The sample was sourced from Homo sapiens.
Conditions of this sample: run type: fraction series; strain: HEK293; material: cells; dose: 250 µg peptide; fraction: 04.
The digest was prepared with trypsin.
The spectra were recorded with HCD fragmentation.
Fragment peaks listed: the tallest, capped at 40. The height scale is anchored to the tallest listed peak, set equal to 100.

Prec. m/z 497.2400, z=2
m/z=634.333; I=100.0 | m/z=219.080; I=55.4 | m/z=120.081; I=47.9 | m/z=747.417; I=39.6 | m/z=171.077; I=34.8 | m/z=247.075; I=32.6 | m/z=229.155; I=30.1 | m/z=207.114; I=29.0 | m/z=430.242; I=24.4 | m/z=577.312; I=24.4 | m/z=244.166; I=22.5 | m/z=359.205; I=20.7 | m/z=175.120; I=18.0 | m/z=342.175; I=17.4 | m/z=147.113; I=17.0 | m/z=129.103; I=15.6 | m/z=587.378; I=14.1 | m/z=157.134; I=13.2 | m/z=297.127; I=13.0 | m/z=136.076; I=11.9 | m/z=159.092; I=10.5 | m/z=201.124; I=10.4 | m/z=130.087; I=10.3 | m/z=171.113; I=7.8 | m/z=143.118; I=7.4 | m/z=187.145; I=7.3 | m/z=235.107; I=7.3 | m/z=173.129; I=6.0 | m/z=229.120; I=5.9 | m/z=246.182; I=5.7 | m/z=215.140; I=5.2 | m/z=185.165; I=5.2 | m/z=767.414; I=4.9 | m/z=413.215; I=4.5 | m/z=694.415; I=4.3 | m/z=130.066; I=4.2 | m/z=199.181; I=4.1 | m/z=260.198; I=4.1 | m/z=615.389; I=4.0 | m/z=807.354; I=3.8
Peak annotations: 120.081 [immonium F], 143.118 [int LG-28], 171.113 [int LG], 175.120 [y1], 207.114 [y4-17^2], 219.080 [a2], 247.075 [b2], 342.175 [y3-17], 359.205 [y3], 413.215 [y4-17], 430.242 [y4], 577.312 [y5], 634.333 [y6], 747.417 [y7]
Best match: DMLGFAPSR, highly likely
PTMs: none
Chemical formula: C43H68N12O13S
Precursor error: -9.6 ppm
Explained intensity: 61%
Bond coverage: 6 of 8
Organism: Homo sapiens
Stretches of unproven order: D1-M2, P7-S8